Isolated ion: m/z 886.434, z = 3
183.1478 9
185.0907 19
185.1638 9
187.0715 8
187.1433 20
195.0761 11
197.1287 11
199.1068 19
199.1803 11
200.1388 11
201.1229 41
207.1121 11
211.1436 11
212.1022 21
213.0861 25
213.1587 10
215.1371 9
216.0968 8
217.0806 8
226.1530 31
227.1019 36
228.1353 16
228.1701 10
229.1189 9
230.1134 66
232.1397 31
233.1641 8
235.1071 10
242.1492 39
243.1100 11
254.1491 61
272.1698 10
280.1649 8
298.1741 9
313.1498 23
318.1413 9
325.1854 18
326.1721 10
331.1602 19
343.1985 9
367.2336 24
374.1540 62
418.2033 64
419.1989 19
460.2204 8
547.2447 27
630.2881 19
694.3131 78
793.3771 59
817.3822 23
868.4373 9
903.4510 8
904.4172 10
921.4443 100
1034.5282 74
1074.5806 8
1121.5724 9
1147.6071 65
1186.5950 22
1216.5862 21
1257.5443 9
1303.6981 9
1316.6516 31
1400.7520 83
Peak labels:
internal VL-CO 185.1638
internal AD 187.0715
internal QV-CO 200.1388
internal FS-CO 207.1121
b2-H2O 212.1022
b2-NH3 213.0861
internal VL 213.1587
internal QV 228.1353
b2 230.1134
internal FS 235.1071
internal IQ 242.1492
internal NQ 243.1100
internal PGV 254.1491
b3-H2O 313.1498
b3 331.1602
internal PGVL 367.2336
y3 418.2033
b4-H2O 460.2204
y4 547.2447
y5 694.3131
y6 793.3771
y7-NH3 904.4172
y7 921.4443
y8 1034.5282
y9 1147.6071
b11 1257.5443
y11 1303.6981
y12 1400.7520
Rank 1: TQTFSTYADNQPGVLIQVFEGE[+57.0215]R
Posterior probability: 40%
Alternative assignments: other [60%]
Neutral mass: 2656.280 Da

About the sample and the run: Biological source: Phaeodactylum tricornutum. Sample details: material: cells. The peptides come from proteins digested with trypsin. Measured on Q Exactive Plus.